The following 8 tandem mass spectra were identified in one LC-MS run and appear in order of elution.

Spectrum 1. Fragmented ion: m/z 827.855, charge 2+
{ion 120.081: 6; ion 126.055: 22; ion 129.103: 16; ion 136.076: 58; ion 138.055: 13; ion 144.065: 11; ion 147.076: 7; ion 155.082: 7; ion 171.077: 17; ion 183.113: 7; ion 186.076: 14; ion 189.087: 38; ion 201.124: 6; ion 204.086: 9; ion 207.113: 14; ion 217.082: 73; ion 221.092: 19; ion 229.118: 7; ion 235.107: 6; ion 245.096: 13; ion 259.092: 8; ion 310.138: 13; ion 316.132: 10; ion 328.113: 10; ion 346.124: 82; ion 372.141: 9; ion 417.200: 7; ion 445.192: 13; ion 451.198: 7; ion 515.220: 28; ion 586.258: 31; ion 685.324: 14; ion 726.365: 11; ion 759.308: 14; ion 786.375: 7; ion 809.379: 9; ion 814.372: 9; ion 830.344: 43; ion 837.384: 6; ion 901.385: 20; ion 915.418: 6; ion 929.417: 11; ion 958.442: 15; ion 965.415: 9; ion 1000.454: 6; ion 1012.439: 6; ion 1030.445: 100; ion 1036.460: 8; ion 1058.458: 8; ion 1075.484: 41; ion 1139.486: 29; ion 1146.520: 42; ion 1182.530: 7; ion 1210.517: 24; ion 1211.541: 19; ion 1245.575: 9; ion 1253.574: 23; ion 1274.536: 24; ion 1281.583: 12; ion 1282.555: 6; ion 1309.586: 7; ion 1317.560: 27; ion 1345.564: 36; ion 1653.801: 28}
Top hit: SEEVAGGREDPM(ox)AYGA
Confidence: 0.99
Could also be: n/a
Elemental formula: C67H103N19O28S
Cleavages seen: 10 of 15
Ions assigned:
{ion 120.081: 6 <unknown>; ion 126.055: 22 <unknown>; ion 129.103: 16 <unknown>; ion 136.076: 58 <imm(Y)>; ion 138.055: 13 <unknown>; ion 144.065: 11 <unknown>; ion 147.076: 7 <y2>; ion 155.082: 7 <unknown>; ion 171.077: 17 <unknown>; ion 183.113: 7 <unknown>; ion 186.076: 14 <unknown>; ion 189.087: 38 <a2>; ion 201.124: 6 <int. EV-CO>; ion 204.086: 9 <unknown>; ion 207.113: 14 <int. AY-CO>; ion 217.082: 73 <b2>; ion 221.092: 19 <int. YG>; ion 229.118: 7 <int. EV>; ion 235.107: 6 <int. AY>; ion 245.096: 13 <int. PM(ox)>; ion 259.092: 8 <int. EE>; ion 310.138: 13 <y3>; ion 316.132: 10 <int. PM(ox)A>; ion 328.113: 10 <b3-H2O>; ion 346.124: 82 <b3>; ion 372.141: 9 <unknown>; ion 417.200: 7 <a4>; ion 445.192: 13 <b4>; ion 451.198: 7 <unknown>; ion 515.220: 28 <unknown>; ion 586.258: 31 <unknown>; ion 685.324: 14 <unknown>; ion 726.365: 11 <unknown>; ion 759.308: 14 <unknown>; ion 786.375: 7 <b8>; ion 809.379: 9 <unknown>; ion 814.372: 9 <unknown>; ion 830.344: 43 <unknown>; ion 837.384: 6 <unknown>; ion 901.385: 20 <unknown>; ion 915.418: 6 <b9>; ion 929.417: 11 <unknown>; ion 958.442: 15 <unknown>; ion 965.415: 9 <unknown>; ion 1000.454: 6 <unknown>; ion 1012.439: 6 <b10-H2O>; ion 1030.445: 100 <b10>; ion 1036.460: 8 <unknown>; ion 1058.458: 8 <unknown>; ion 1075.484: 41 <y11-CH4SO>; ion 1139.486: 29 <y11>; ion 1146.520: 42 <y12-CH4SO>; ion 1182.530: 7 <unknown>; ion 1210.517: 24 <y12>; ion 1211.541: 19 <unknown>; ion 1245.575: 9 <unknown>; ion 1253.574: 23 <unknown>; ion 1274.536: 24 <b12>; ion 1281.583: 12 <unknown>; ion 1282.555: 6 <unknown>; ion 1309.586: 7 <y13>; ion 1317.560: 27 <unknown>; ion 1345.564: 36 <b13>; ion 1653.801: 28 <unknown>}

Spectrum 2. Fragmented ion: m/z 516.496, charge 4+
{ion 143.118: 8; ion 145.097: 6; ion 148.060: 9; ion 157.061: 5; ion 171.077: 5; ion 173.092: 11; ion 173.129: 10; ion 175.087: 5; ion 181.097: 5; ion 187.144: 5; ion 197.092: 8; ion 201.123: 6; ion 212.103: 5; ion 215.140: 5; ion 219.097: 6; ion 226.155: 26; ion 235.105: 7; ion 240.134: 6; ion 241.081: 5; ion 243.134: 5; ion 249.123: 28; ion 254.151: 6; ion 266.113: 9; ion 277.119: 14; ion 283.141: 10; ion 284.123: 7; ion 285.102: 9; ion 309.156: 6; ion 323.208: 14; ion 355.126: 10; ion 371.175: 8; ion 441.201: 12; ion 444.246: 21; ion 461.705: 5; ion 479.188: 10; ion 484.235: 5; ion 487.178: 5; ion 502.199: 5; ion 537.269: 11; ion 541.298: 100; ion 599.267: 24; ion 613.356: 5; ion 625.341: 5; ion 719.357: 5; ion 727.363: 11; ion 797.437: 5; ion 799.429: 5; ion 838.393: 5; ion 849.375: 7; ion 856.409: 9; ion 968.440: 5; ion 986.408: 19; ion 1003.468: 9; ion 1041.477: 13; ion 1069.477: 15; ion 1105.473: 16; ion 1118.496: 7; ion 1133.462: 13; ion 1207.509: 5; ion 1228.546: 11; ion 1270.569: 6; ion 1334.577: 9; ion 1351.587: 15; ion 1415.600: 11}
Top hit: FEQDFEKPKEEDPPKAE
Confidence: 0.90
Could also be: n/a
Elemental formula: C92H135N21O33
Cleavages seen: 5 of 16
Ions assigned:
{ion 143.118: 8 <unknown>; ion 145.097: 6 <unknown>; ion 148.060: 9 <y1>; ion 157.061: 5 <unknown>; ion 171.077: 5 <unknown>; ion 173.092: 11 <unknown>; ion 173.129: 10 <unknown>; ion 175.087: 5 <unknown>; ion 181.097: 5 <unknown>; ion 187.144: 5 <unknown>; ion 197.092: 8 <unknown>; ion 201.123: 6 <unknown>; ion 212.103: 5 <unknown>; ion 215.140: 5 <unknown>; ion 219.097: 6 <y2>; ion 226.155: 26 <unknown>; ion 235.105: 7 <unknown>; ion 240.134: 6 <unknown>; ion 241.081: 5 <unknown>; ion 243.134: 5 <unknown>; ion 249.123: 28 <a2>; ion 254.151: 6 <unknown>; ion 266.113: 9 <unknown>; ion 277.119: 14 <b2>; ion 283.141: 10 <unknown>; ion 284.123: 7 <unknown>; ion 285.102: 9 <unknown>; ion 309.156: 6 <unknown>; ion 323.208: 14 <int. PPK>; ion 355.126: 10 <unknown>; ion 371.175: 8 <unknown>; ion 441.201: 12 <unknown>; ion 444.246: 21 <y4>; ion 461.705: 5 <unknown>; ion 479.188: 10 <unknown>; ion 484.235: 5 <unknown>; ion 487.178: 5 <unknown>; ion 502.199: 5 <unknown>; ion 537.269: 11 <unknown>; ion 541.298: 100 <y5>; ion 599.267: 24 <int. PKEED>; ion 613.356: 5 <unknown>; ion 625.341: 5 <unknown>; ion 719.357: 5 <unknown>; ion 727.363: 11 <unknown>; ion 797.437: 5 <unknown>; ion 799.429: 5 <unknown>; ion 838.393: 5 <unknown>; ion 849.375: 7 <unknown>; ion 856.409: 9 <unknown>; ion 968.440: 5 <unknown>; ion 986.408: 19 <unknown>; ion 1003.468: 9 <unknown>; ion 1041.477: 13 <unknown>; ion 1069.477: 15 <unknown>; ion 1105.473: 16 <unknown>; ion 1118.496: 7 <unknown>; ion 1133.462: 13 <unknown>; ion 1207.509: 5 <unknown>; ion 1228.546: 11 <unknown>; ion 1270.569: 6 <unknown>; ion 1334.577: 9 <unknown>; ion 1351.587: 15 <unknown>; ion 1415.600: 11 <unknown>}

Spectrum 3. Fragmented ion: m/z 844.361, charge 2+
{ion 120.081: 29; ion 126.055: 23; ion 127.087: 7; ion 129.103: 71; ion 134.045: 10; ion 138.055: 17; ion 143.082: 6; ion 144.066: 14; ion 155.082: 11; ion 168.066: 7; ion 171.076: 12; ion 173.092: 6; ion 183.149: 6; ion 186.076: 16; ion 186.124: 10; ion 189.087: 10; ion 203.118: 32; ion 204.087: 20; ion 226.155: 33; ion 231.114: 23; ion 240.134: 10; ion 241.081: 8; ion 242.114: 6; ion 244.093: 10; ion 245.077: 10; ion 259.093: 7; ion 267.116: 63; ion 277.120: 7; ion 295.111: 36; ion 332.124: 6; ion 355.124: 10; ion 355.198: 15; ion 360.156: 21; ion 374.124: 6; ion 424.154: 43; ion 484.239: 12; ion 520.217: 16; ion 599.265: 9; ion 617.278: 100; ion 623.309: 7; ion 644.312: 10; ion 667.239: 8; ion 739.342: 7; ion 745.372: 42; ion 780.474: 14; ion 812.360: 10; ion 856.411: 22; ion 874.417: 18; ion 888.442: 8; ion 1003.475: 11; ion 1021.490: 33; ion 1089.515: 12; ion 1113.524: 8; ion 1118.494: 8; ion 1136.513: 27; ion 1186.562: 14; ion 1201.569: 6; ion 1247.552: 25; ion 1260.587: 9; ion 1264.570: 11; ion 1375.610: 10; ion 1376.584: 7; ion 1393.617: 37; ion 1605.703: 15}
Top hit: M(ox)FEQDFEKPKEED
Confidence: 0.99
Could also be: n/a
Elemental formula: C73H106N16O28S
Cleavages seen: 8 of 12
Ions assigned:
{ion 120.081: 29 <imm(F)>; ion 126.055: 23 <unknown>; ion 127.087: 7 <unknown>; ion 129.103: 71 <unknown>; ion 134.045: 10 <y1>; ion 138.055: 17 <unknown>; ion 143.082: 6 <unknown>; ion 144.066: 14 <unknown>; ion 155.082: 11 <unknown>; ion 168.066: 7 <unknown>; ion 171.076: 12 <unknown>; ion 173.092: 6 <unknown>; ion 183.149: 6 <unknown>; ion 186.076: 16 <unknown>; ion 186.124: 10 <unknown>; ion 189.087: 10 <unknown>; ion 203.118: 32 <unknown>; ion 204.087: 20 <unknown>; ion 226.155: 33 <int. KP>; ion 231.114: 23 <b2-CH4SO>; ion 240.134: 10 <unknown>; ion 241.081: 8 <int. EE-H2O>; ion 242.114: 6 <unknown>; ion 244.093: 10 <int. QD>; ion 245.077: 10 <y2-H2O>; ion 259.093: 7 <int. EE>; ion 267.116: 63 <a2>; ion 277.120: 7 <int. FE>; ion 295.111: 36 <b2>; ion 332.124: 6 <unknown>; ion 355.124: 10 <unknown>; ion 355.198: 15 <int. EKP>; ion 360.156: 21 <b3-CH4SO>; ion 374.124: 6 <y3-H2O>; ion 424.154: 43 <b3>; ion 484.239: 12 <int. PKEE>; ion 520.217: 16 <unknown>; ion 599.265: 9 <y5-H2O>; ion 617.278: 100 <y5>; ion 623.309: 7 <unknown>; ion 644.312: 10 <unknown>; ion 667.239: 8 <b5>; ion 739.342: 7 <unknown>; ion 745.372: 42 <y6>; ion 780.474: 14 <unknown>; ion 812.360: 10 <parent-CH4SO²⁺>; ion 856.411: 22 <y7-H2O>; ion 874.417: 18 <y7>; ion 888.442: 8 <unknown>; ion 1003.475: 11 <y8-H2O>; ion 1021.490: 33 <y8>; ion 1089.515: 12 <unknown>; ion 1113.524: 8 <unknown>; ion 1118.494: 8 <y9-H2O>; ion 1136.513: 27 <y9>; ion 1186.562: 14 <unknown>; ion 1201.569: 6 <unknown>; ion 1247.552: 25 <y10-NH3>; ion 1260.587: 9 <unknown>; ion 1264.570: 11 <y10>; ion 1375.610: 10 <y11-H2O>; ion 1376.584: 7 <y11-NH3>; ion 1393.617: 37 <y11>; ion 1605.703: 15 <unknown>}

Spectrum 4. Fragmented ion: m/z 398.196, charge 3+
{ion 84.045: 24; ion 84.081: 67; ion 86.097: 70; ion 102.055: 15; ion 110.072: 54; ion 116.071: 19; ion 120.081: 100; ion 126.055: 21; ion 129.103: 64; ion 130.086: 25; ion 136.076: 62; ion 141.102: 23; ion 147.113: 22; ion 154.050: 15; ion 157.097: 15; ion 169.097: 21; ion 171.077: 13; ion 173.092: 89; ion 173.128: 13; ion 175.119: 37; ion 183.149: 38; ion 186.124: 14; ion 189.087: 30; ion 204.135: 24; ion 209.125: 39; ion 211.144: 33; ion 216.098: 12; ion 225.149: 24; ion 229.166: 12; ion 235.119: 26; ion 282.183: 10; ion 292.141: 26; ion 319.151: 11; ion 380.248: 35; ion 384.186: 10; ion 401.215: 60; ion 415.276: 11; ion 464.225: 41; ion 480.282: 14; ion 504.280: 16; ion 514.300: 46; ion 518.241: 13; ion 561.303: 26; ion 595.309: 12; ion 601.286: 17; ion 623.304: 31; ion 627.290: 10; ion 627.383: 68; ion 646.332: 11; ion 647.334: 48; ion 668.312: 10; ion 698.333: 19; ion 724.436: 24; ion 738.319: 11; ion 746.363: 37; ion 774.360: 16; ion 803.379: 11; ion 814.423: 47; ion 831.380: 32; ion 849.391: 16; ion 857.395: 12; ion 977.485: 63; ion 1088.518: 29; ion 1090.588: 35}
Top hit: SQYSRYGFGK
Confidence: 0.90
Could also be: n/a
Elemental formula: C54H77N15O16
Cleavages seen: 4 of 9
Ions assigned:
{ion 84.045: 24 <imm(Q-NH3)>; ion 84.081: 67 <imm(K-NH3)>; ion 86.097: 70 <unknown>; ion 102.055: 15 <unknown>; ion 110.072: 54 <unknown>; ion 116.071: 19 <unknown>; ion 120.081: 100 <imm(F)>; ion 126.055: 21 <unknown>; ion 129.103: 64 <y1-H2O>; ion 130.086: 25 <y1-NH3>; ion 136.076: 62 <imm(Y)>; ion 141.102: 23 <unknown>; ion 147.113: 22 <y1>; ion 154.050: 15 <unknown>; ion 157.097: 15 <unknown>; ion 169.097: 21 <unknown>; ion 171.077: 13 <unknown>; ion 173.092: 89 <unknown>; ion 173.128: 13 <unknown>; ion 175.119: 37 <unknown>; ion 183.149: 38 <unknown>; ion 186.124: 14 <y2-H2O>; ion 189.087: 30 <unknown>; ion 204.135: 24 <y2>; ion 209.125: 39 <unknown>; ion 211.144: 33 <unknown>; ion 216.098: 12 <b2>; ion 225.149: 24 <unknown>; ion 229.166: 12 <unknown>; ion 235.119: 26 <unknown>; ion 282.183: 10 <unknown>; ion 292.141: 26 <unknown>; ion 319.151: 11 <unknown>; ion 380.248: 35 <unknown>; ion 384.186: 10 <unknown>; ion 401.215: 60 <unknown>; ion 415.276: 11 <unknown>; ion 464.225: 41 <int. SRYG>; ion 480.282: 14 <unknown>; ion 504.280: 16 <unknown>; ion 514.300: 46 <unknown>; ion 518.241: 13 <unknown>; ion 561.303: 26 <unknown>; ion 595.309: 12 <unknown>; ion 601.286: 17 <unknown>; ion 623.304: 31 <unknown>; ion 627.290: 10 <unknown>; ion 627.383: 68 <unknown>; ion 646.332: 11 <unknown>; ion 647.334: 48 <unknown>; ion 668.312: 10 <unknown>; ion 698.333: 19 <unknown>; ion 724.436: 24 <unknown>; ion 738.319: 11 <unknown>; ion 746.363: 37 <unknown>; ion 774.360: 16 <unknown>; ion 803.379: 11 <unknown>; ion 814.423: 47 <y7>; ion 831.380: 32 <unknown>; ion 849.391: 16 <unknown>; ion 857.395: 12 <unknown>; ion 977.485: 63 <y8>; ion 1088.518: 29 <y9-NH3>; ion 1090.588: 35 <unknown>}

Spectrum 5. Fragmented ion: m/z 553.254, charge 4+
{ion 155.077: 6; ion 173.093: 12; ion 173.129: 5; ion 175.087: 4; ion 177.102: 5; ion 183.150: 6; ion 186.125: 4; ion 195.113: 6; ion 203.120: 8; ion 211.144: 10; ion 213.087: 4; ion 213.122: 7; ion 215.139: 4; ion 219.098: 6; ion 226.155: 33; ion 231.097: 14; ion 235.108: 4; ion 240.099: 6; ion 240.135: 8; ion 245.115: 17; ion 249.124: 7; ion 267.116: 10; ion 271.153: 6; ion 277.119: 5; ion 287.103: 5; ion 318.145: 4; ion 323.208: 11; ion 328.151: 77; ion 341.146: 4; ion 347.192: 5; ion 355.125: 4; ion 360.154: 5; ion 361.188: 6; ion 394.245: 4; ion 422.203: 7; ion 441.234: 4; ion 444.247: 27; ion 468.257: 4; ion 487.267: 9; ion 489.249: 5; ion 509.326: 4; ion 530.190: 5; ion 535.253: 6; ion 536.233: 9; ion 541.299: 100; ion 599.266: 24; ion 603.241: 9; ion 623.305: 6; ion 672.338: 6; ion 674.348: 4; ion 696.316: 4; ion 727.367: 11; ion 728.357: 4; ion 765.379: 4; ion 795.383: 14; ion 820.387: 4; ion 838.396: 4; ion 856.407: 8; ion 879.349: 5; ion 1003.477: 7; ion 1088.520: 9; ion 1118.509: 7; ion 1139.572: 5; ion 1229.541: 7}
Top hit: M(ox)FEQDFEKPKEEDPPKAE
Confidence: 0.90
Could also be: n/a
Elemental formula: C97H144N22O35S
Cleavages seen: 5 of 17
Ions assigned:
{ion 155.077: 6 <unknown>; ion 173.093: 12 <unknown>; ion 173.129: 5 <unknown>; ion 175.087: 4 <unknown>; ion 177.102: 5 <unknown>; ion 183.150: 6 <unknown>; ion 186.125: 4 <unknown>; ion 195.113: 6 <unknown>; ion 203.120: 8 <unknown>; ion 211.144: 10 <unknown>; ion 213.087: 4 <unknown>; ion 213.122: 7 <unknown>; ion 215.139: 4 <unknown>; ion 219.098: 6 <y2>; ion 226.155: 33 <unknown>; ion 231.097: 14 <unknown>; ion 235.108: 4 <unknown>; ion 240.099: 6 <unknown>; ion 240.135: 8 <unknown>; ion 245.115: 17 <unknown>; ion 249.124: 7 <unknown>; ion 267.116: 10 <a2>; ion 271.153: 6 <y5²⁺>; ion 277.119: 5 <unknown>; ion 287.103: 5 <unknown>; ion 318.145: 4 <unknown>; ion 323.208: 11 <int. PPK>; ion 328.151: 77 <unknown>; ion 341.146: 4 <unknown>; ion 347.192: 5 <y3>; ion 355.125: 4 <unknown>; ion 360.154: 5 <b3-CH4SO>; ion 361.188: 6 <unknown>; ion 394.245: 4 <int. PPKA>; ion 422.203: 7 <unknown>; ion 441.234: 4 <unknown>; ion 444.247: 27 <y4>; ion 468.257: 4 <unknown>; ion 487.267: 9 <unknown>; ion 489.249: 5 <unknown>; ion 509.326: 4 <unknown>; ion 530.190: 5 <unknown>; ion 535.253: 6 <unknown>; ion 536.233: 9 <b8²⁺>; ion 541.299: 100 <y5>; ion 599.266: 24 <int. PKEED>; ion 603.241: 9 <b5-CH4SO>; ion 623.305: 6 <unknown>; ion 672.338: 6 <unknown>; ion 674.348: 4 <unknown>; ion 696.316: 4 <unknown>; ion 727.367: 11 <unknown>; ion 728.357: 4 <unknown>; ion 765.379: 4 <unknown>; ion 795.383: 14 <unknown>; ion 820.387: 4 <unknown>; ion 838.396: 4 <unknown>; ion 856.407: 8 <unknown>; ion 879.349: 5 <b7-CH4SO>; ion 1003.477: 7 <unknown>; ion 1088.520: 9 <unknown>; ion 1118.509: 7 <unknown>; ion 1139.572: 5 <y10>; ion 1229.541: 7 <unknown>}

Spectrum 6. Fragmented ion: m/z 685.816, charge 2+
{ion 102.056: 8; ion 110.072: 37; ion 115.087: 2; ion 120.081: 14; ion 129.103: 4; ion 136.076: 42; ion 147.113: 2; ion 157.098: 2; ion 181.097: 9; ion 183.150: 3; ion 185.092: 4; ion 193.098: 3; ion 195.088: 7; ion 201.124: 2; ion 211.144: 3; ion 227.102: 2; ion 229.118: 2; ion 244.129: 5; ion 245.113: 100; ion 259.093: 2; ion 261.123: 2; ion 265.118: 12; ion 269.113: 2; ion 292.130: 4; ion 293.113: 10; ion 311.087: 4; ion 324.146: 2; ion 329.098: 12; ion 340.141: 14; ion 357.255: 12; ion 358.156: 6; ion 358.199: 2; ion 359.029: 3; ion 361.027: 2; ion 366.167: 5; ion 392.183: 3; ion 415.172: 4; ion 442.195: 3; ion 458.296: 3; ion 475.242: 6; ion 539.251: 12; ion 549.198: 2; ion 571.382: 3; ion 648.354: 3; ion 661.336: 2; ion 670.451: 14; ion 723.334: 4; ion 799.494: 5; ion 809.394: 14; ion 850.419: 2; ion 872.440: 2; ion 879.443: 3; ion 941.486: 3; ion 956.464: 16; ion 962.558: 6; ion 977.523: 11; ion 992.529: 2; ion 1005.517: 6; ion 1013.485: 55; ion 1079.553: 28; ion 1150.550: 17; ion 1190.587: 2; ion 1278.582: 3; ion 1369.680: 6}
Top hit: GYHGFGGRPPYY
Confidence: 0.99
Could also be: n/a
Elemental formula: C66H83N17O16
Cleavages seen: 6 of 11
Ions assigned:
{ion 102.056: 8 <unknown>; ion 110.072: 37 <imm(H)>; ion 115.087: 2 <unknown>; ion 120.081: 14 <imm(F)>; ion 129.103: 4 <unknown>; ion 136.076: 42 <imm(Y)>; ion 147.113: 2 <unknown>; ion 157.098: 2 <unknown>; ion 181.097: 9 <unknown>; ion 183.150: 3 <unknown>; ion 185.092: 4 <unknown>; ion 193.098: 3 <a2>; ion 195.088: 7 <int. HG>; ion 201.124: 2 <unknown>; ion 211.144: 3 <unknown>; ion 227.102: 2 <unknown>; ion 229.118: 2 <unknown>; ion 244.129: 5 <unknown>; ion 245.113: 100 <unknown>; ion 259.093: 2 <unknown>; ion 261.123: 2 <int. PY>; ion 265.118: 12 <unknown>; ion 269.113: 2 <unknown>; ion 292.130: 4 <unknown>; ion 293.113: 10 <unknown>; ion 311.087: 4 <unknown>; ion 324.146: 2 <unknown>; ion 329.098: 12 <unknown>; ion 340.141: 14 <b3-H2O>; ion 357.255: 12 <unknown>; ion 358.156: 6 <b3>; ion 358.199: 2 <unknown>; ion 359.029: 3 <unknown>; ion 361.027: 2 <unknown>; ion 366.167: 5 <unknown>; ion 392.183: 3 <unknown>; ion 415.172: 4 <b4>; ion 442.195: 3 <y3>; ion 458.296: 3 <unknown>; ion 475.242: 6 <unknown>; ion 539.251: 12 <y4>; ion 549.198: 2 <unknown>; ion 571.382: 3 <unknown>; ion 648.354: 3 <unknown>; ion 661.336: 2 <unknown>; ion 670.451: 14 <unknown>; ion 723.334: 4 <unknown>; ion 799.494: 5 <unknown>; ion 809.394: 14 <y7>; ion 850.419: 2 <unknown>; ion 872.440: 2 <unknown>; ion 879.443: 3 <unknown>; ion 941.486: 3 <unknown>; ion 956.464: 16 <y8>; ion 962.558: 6 <unknown>; ion 977.523: 11 <unknown>; ion 992.529: 2 <unknown>; ion 1005.517: 6 <unknown>; ion 1013.485: 55 <y9>; ion 1079.553: 28 <unknown>; ion 1150.550: 17 <y10>; ion 1190.587: 2 <unknown>; ion 1278.582: 3 <unknown>; ion 1369.680: 6 <unknown>}

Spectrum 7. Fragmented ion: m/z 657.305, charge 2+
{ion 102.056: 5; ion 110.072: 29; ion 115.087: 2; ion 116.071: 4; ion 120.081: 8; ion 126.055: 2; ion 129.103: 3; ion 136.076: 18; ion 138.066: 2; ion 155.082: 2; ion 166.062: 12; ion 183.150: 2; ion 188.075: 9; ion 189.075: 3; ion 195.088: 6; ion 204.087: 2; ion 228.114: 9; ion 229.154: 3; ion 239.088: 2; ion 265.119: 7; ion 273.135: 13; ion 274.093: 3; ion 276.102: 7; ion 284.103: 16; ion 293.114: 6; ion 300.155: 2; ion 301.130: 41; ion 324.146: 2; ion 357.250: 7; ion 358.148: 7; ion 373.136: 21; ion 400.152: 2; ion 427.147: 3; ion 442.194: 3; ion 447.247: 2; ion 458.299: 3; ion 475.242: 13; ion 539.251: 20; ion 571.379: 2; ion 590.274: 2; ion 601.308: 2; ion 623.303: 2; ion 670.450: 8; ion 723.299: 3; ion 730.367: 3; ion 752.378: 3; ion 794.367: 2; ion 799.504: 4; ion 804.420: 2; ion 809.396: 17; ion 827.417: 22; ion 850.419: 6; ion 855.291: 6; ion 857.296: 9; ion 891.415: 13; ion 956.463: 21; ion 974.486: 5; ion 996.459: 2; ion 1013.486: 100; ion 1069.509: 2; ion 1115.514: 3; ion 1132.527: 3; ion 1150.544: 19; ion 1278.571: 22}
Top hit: YHGFGGRPPYY
Confidence: 0.99
Could also be: n/a
Elemental formula: C64H80N16O15
Cleavages seen: 8 of 10
Ions assigned:
{ion 102.056: 5 <unknown>; ion 110.072: 29 <imm(H)>; ion 115.087: 2 <unknown>; ion 116.071: 4 <unknown>; ion 120.081: 8 <imm(F)>; ion 126.055: 2 <unknown>; ion 129.103: 3 <unknown>; ion 136.076: 18 <imm(Y)>; ion 138.066: 2 <unknown>; ion 155.082: 2 <unknown>; ion 166.062: 12 <unknown>; ion 183.150: 2 <unknown>; ion 188.075: 9 <unknown>; ion 189.075: 3 <unknown>; ion 195.088: 6 <int. HG>; ion 204.087: 2 <unknown>; ion 228.114: 9 <unknown>; ion 229.154: 3 <unknown>; ion 239.088: 2 <unknown>; ion 265.119: 7 <unknown>; ion 273.135: 13 <a2>; ion 274.093: 3 <unknown>; ion 276.102: 7 <unknown>; ion 284.103: 16 <unknown>; ion 293.114: 6 <unknown>; ion 300.155: 2 <unknown>; ion 301.130: 41 <b2>; ion 324.146: 2 <unknown>; ion 357.250: 7 <unknown>; ion 358.148: 7 <b3>; ion 373.136: 21 <unknown>; ion 400.152: 2 <unknown>; ion 427.147: 3 <unknown>; ion 442.194: 3 <y3>; ion 447.247: 2 <unknown>; ion 458.299: 3 <unknown>; ion 475.242: 13 <unknown>; ion 539.251: 20 <y4>; ion 571.379: 2 <unknown>; ion 590.274: 2 <unknown>; ion 601.308: 2 <unknown>; ion 623.303: 2 <unknown>; ion 670.450: 8 <unknown>; ion 723.299: 3 <unknown>; ion 730.367: 3 <unknown>; ion 752.378: 3 <y6>; ion 794.367: 2 <unknown>; ion 799.504: 4 <unknown>; ion 804.420: 2 <unknown>; ion 809.396: 17 <y7>; ion 827.417: 22 <unknown>; ion 850.419: 6 <unknown>; ion 855.291: 6 <unknown>; ion 857.296: 9 <unknown>; ion 891.415: 13 <unknown>; ion 956.463: 21 <y8>; ion 974.486: 5 <unknown>; ion 996.459: 2 <y9-NH3>; ion 1013.486: 100 <y9>; ion 1069.509: 2 <unknown>; ion 1115.514: 3 <b10-NH3>; ion 1132.527: 3 <b10>; ion 1150.544: 19 <y10>; ion 1278.571: 22 <unknown>}

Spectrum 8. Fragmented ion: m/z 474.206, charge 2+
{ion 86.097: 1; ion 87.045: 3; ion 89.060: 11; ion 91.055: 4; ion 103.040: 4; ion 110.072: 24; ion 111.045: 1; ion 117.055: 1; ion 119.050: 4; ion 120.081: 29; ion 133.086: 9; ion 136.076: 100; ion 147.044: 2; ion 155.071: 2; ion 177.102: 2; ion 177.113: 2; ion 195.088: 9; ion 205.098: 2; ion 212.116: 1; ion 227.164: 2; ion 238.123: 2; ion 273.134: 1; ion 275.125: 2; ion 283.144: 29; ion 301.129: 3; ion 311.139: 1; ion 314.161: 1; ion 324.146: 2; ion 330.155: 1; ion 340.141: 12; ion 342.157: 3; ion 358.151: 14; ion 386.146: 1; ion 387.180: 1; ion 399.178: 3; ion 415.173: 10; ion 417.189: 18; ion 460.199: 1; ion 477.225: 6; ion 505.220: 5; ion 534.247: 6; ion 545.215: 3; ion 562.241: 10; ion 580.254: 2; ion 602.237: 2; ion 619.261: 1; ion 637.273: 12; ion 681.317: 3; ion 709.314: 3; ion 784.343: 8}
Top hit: YFGYHGFG
Confidence: 0.99
Could also be: n/a
Elemental formula: C48H54N10O11
Cleavages seen: 4 of 7
Ions assigned:
{ion 86.097: 1 <unknown>; ion 87.045: 3 <unknown>; ion 89.060: 11 <unknown>; ion 91.055: 4 <unknown>; ion 103.040: 4 <unknown>; ion 110.072: 24 <imm(H)>; ion 111.045: 1 <unknown>; ion 117.055: 1 <unknown>; ion 119.050: 4 <unknown>; ion 120.081: 29 <imm(F)>; ion 133.086: 9 <unknown>; ion 136.076: 100 <imm(Y)>; ion 147.044: 2 <unknown>; ion 155.071: 2 <unknown>; ion 177.102: 2 <unknown>; ion 177.113: 2 <unknown>; ion 195.088: 9 <int. HG>; ion 205.098: 2 <y2-H2O>; ion 212.116: 1 <unknown>; ion 227.164: 2 <unknown>; ion 238.123: 2 <unknown>; ion 273.134: 1 <int. YH-CO>; ion 275.125: 2 <unknown>; ion 283.144: 29 <a2>; ion 301.129: 3 <int. YH>; ion 311.139: 1 <b2>; ion 314.161: 1 <unknown>; ion 324.146: 2 <unknown>; ion 330.155: 1 <unknown>; ion 340.141: 12 <unknown>; ion 342.157: 3 <int. HGF>; ion 358.151: 14 <int. GYH>; ion 386.146: 1 <unknown>; ion 387.180: 1 <unknown>; ion 399.178: 3 <y4-H2O>; ion 415.173: 10 <int. GYHG>; ion 417.189: 18 <y4>; ion 460.199: 1 <unknown>; ion 477.225: 6 <unknown>; ion 505.220: 5 <int. FGYH>; ion 534.247: 6 <unknown>; ion 545.215: 3 <unknown>; ion 562.241: 10 <unknown>; ion 580.254: 2 <y5>; ion 602.237: 2 <unknown>; ion 619.261: 1 <unknown>; ion 637.273: 12 <y6>; ion 681.317: 3 <unknown>; ion 709.314: 3 <unknown>; ion 784.343: 8 <y7>}

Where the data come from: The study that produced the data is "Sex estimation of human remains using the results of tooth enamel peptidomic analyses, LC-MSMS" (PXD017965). Source organism: Homo sapiens. The sample: material: tooth enamel (archaeological remains). Undigested sample; no protease applied. MS used: Q Exactive.